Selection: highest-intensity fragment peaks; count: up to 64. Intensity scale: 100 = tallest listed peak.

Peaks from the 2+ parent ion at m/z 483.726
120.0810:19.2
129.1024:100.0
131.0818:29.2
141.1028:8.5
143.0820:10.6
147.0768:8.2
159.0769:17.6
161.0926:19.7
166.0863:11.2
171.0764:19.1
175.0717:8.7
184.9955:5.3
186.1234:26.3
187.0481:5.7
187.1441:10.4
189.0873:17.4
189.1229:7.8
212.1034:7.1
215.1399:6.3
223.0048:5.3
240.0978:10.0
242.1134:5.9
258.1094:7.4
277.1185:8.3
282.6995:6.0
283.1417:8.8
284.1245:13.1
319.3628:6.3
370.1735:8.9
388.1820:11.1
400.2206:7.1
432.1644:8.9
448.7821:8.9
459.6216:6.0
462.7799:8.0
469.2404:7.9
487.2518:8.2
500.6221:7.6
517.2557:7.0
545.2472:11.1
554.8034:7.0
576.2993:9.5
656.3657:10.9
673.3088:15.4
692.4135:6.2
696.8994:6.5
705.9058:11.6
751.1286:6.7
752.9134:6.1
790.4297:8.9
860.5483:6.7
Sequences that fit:
1. DRC(cam)LQQF 90%
Chemical formula: C40H63N13O13S; Theoretical neutral mass: 965.4389 Da; Intensity explained: 13%; Backbone bonds with an ion: 4 of 6; From protein: Tubulin gamma chain (LOC113497039, A0A7E5VVX2); Position in protein: 392-398; Residues the ladder does not order: D1-C3
Fragment ions:
F immonium: 120.0810
y1: 166.0863
y2-NH3: 277.1185
b3: 432.1644
a4: 517.2557
b4: 545.2472
b5: 673.3088

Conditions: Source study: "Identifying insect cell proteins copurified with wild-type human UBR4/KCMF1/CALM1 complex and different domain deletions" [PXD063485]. Derived from Trichoplusia ni. The sample: strain: High Five cells; material: purified recombinant human UBR4/KCMF1/CALM1 complex with copurified insect proteins; extract: HisTrap affinity and size-exclusion purification. The protease here was Asp-N. The instrument was Orbitrap Exploris 480, and the fragmentation method was HCD.